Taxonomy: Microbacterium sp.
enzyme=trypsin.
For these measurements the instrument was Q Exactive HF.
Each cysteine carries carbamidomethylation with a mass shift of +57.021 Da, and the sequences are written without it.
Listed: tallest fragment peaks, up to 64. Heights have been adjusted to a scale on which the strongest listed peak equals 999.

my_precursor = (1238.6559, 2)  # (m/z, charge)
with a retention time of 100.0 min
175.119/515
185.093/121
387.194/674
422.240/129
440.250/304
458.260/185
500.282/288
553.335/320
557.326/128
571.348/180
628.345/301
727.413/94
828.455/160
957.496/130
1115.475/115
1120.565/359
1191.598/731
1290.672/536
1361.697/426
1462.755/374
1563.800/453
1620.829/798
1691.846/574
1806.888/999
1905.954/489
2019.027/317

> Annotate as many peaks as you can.
175.119: y1, 387.194: y3, 440.250: b5-18, 458.260: b5, 500.282: y4, 553.335: b6-18, 571.348: b6, 628.345: y5, 727.413: y6, 828.455: y7, 957.496: y8, 1120.565: y9, 1191.598: y10, 1290.672: y11, 1361.697: y12, 1462.755: y13, 1563.800: y14, 1620.829: y15, 1691.846: y16, 1806.888: y17, 1905.954: y18, 2019.027: y19

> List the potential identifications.
ALTTALVDAGTTAVAYETVQLPDR
Match probability: 0.99

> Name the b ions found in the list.
b5 and b6.